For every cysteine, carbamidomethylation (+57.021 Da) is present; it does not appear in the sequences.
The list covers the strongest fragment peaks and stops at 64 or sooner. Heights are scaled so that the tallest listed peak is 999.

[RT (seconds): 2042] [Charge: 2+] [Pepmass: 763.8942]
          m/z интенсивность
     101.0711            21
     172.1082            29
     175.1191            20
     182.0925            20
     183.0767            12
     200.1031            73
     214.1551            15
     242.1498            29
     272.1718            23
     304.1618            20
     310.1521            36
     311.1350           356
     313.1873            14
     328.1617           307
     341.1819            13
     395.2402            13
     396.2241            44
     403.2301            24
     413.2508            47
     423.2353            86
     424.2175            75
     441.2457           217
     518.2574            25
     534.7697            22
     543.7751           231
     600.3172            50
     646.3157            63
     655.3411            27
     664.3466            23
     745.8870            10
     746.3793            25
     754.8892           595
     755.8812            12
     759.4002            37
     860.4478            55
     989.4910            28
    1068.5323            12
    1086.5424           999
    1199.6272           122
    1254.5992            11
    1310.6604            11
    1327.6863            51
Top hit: QAQLPETIQDVER (99%)
Elemental formula: C64H107N19O24; Explained intensity: 96%; Cleavages seen: 11 of 12; Observed mass: 1525.774 Da; Stretches of unproven order: Q1-A2
Peak assignments:
101.0711	a1
172.1082	a2
175.1191	y1
182.0925	b2-H2O
183.0767	b2-NH3
200.1031	b2
214.1551	internal-QL-CO
242.1498	internal-QL
304.1618	y2
310.1521	b3-H2O
311.1350	b3-NH3
313.1873	internal-AQL
328.1617	b3
403.2301	y3
413.2508	a4
423.2353	b4-H2O
424.2175	b4-NH3
441.2457	b4
518.2574	y4
534.7697	y9-H2O(2+)
543.7751	y9(2+)
600.3172	y10(2+)
646.3157	y5
655.3411	y11-H2O(2+)
664.3466	y11(2+)
754.8892	p-H2O(2+)
759.4002	y6
860.4478	y7
989.4910	y8
1068.5323	y9-H2O
1086.5424	y9
1199.6272	y10
1310.6604	y11-NH3
1327.6863	y11

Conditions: Sample conditions: run type: standard. Fragmentation technique: HCD. Material: synthetic peptides.